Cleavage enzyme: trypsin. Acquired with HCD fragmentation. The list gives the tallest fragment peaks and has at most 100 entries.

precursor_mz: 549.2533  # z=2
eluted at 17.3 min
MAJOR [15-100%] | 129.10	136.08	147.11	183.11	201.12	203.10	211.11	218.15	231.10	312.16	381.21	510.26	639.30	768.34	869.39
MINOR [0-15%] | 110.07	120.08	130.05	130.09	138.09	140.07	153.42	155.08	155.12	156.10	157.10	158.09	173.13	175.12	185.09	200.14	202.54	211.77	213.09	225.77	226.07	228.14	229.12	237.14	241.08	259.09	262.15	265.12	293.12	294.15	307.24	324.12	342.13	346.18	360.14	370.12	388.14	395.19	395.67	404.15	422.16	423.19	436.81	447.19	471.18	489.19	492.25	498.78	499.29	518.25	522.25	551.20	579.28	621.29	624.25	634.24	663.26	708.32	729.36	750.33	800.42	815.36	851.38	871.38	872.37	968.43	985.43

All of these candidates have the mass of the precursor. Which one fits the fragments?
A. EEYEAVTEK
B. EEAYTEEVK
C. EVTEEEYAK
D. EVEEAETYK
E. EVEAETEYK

Pick C, EVTEEEYAK. Match counts for b and y ions: 4 for A, 2 for B, 8 for C, 3 for D and 3 for E.

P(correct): 99%
Peaks accounted for: 129.10 y1-H2O, 130.09 y1-NH3, 136.08 immonium Y, 147.11 y1, 200.14 y2-H2O, 201.12 a2, 203.10 internal TE-CO, 211.11 b2-H2O, 213.09 internal TE-H2O, 218.15 y2, 229.12 b2, 231.10 internal TE, 241.08 internal EE-H2O, 259.09 internal EE, 312.16 b3-H2O, 360.14 internal TEE, 370.12 internal EEE-H2O, 381.21 y3, 388.14 internal EEE, 404.15 internal EEY-H2O, 422.16 internal EEY, 489.19 internal TEEE, 492.25 y4-H2O, 510.26 y4, 551.20 internal EEEY, 621.29 y5-H2O, 639.30 y5, 750.33 y6-H2O, 768.34 y6, 851.38 y7-H2O, 869.39 y7